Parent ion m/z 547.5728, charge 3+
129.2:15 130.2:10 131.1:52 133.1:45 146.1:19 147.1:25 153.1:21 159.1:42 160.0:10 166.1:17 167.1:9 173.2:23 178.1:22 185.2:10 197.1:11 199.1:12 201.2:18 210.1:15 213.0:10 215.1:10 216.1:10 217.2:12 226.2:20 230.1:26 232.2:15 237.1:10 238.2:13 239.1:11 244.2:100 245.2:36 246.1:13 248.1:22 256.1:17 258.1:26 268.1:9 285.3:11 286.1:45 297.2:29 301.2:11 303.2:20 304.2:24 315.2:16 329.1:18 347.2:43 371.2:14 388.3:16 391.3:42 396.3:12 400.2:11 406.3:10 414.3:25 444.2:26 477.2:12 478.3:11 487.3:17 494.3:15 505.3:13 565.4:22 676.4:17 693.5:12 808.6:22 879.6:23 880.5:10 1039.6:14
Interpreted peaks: 147.1 [y1]; 244.2 [y2]; 391.3 [y3]; 478.3 [y4]; 565.4 [y5]; 693.5 [y6]; 347.2 [y6++]; 808.6 [y7]; 879.6 [y8]; 1039.6 [y9]; 159.1 [b2]; 406.3 [b4]; 505.3 [b5]; 226.2 [y2-H2O]; 676.4 [y6-NH3]; 131.1 [a2]; 477.2 [a5]; 880.5 [y8 13C]
First choice: SASC(cam)VPC(cam)ADQSSFPK, probability 0.99
Modified residues: carbamidomethylation on C4 and carbamidomethylation on C7
Chemical formula: C67H105N19O25S2
Calculated monoisotopic mass: 1639.6970 Da
Explained intensity: 38%
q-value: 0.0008
Residues whose order the peaks leave open: S1-A2, S3-C4

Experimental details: Proteins were subjected to digestion with trypsin. Note that fragmentation was by HCD. Fragment m/z values are accurate only to about 0.5.